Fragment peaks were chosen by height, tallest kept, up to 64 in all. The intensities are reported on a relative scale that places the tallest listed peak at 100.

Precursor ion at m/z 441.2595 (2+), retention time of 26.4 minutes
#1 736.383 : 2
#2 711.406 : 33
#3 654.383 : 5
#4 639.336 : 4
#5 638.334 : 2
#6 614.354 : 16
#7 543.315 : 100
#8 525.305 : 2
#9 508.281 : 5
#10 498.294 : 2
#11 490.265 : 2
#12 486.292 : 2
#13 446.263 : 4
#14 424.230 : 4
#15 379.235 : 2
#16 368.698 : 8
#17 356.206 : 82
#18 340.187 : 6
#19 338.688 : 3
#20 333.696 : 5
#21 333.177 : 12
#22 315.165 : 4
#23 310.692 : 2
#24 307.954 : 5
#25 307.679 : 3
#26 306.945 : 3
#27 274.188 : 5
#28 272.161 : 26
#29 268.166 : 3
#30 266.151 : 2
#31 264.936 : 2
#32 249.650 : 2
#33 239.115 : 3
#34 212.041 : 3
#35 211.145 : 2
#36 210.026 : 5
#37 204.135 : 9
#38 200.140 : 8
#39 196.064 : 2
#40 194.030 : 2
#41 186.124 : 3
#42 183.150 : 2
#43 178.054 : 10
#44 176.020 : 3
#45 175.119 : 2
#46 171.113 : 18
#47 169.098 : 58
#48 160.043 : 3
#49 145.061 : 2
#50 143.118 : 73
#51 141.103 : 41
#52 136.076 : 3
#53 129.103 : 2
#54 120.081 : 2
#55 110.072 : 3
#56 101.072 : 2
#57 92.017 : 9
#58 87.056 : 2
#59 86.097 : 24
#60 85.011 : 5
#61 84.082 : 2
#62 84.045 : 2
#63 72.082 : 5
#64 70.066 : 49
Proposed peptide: GLPAPIEK[+57.0215] - 65%; else GLPAPIE[+57.0215]K - 10%
Same sequence; the site is what is uncertain.
Precursor neutral mass: 880.504 Da
What each peak is, assuming the first:
- 543.315: y4
- 356.206: y6(2+)
- 143.118: a2
- 169.098: PA internal
- 70.066: imm(P)
- 141.103: PA-CO internal
- 711.406: y6
- 272.161: y4(2+)
- 86.097: imm(L/I)
- 171.113: b2
- 614.354: y5
- 333.177: y2
- 204.135: y1
- 340.187: PIE internal
- 508.281: PAPIE internal
- 446.263: y3
- 315.165: y2-H2O
- 186.124: y1-H2O
- 268.166: b3
- 307.679: y5(2+)
- 379.235: LPAP internal
- 183.150: LP-CO internal
- 211.145: LP internal
- 525.305: y4-H2O
- 84.045: imm(E-H2O)
- 266.151: PAP internal

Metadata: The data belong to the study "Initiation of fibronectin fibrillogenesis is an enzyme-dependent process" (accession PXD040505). In terms of species, the sample is from Homo sapiens. The peptides result from digestion with trypsin. Tandem mass spectra were obtained by HCD.